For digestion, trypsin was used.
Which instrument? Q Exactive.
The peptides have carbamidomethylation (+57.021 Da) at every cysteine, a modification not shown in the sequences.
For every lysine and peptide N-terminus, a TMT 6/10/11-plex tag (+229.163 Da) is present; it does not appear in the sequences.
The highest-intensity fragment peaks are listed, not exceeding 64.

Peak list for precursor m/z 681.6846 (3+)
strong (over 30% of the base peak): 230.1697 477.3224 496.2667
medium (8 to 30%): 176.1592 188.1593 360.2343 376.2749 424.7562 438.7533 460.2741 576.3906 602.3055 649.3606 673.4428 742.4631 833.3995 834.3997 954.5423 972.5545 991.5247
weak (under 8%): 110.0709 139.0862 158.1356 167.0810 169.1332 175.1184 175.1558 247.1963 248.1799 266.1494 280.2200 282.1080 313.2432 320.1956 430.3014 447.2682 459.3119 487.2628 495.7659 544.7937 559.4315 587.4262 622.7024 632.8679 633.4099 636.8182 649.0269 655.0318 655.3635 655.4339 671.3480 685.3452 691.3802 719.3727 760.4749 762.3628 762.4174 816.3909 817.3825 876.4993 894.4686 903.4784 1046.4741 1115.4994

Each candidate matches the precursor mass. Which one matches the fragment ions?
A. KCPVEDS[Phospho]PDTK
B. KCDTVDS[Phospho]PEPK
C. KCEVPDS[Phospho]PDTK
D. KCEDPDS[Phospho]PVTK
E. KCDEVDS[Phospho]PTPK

Pick D, KCEDPDS[Phospho]PVTK. b and y ions matched to peaks: 4 for A, 3 for B, 6 for C, 11 for D and 5 for E.

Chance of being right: 0.99
Assignments: {"496.2667": "b4^2", "230.1697": "tag ion", "477.3224": "y2", "673.4428": "y4", "376.2749": "y1", "991.5247": "b4", "742.4631": "y5-H3PO4", "602.3055": "b6^2", "954.5423": "y7-H3PO4", "576.3906": "y3", "438.7533": "b3^2", "636.8182": "b7-H3PO4^2", "487.2628": "b4-H2O^2", "587.4262": "b1", "544.7937": "b5^2", "649.0269": "p-H3PO4^3", "655.4339": "y4-H2O", "876.4993": "b3", "685.3452": "b8-H3PO4^2", "459.3119": "y2-H2O", "559.4315": "a1"}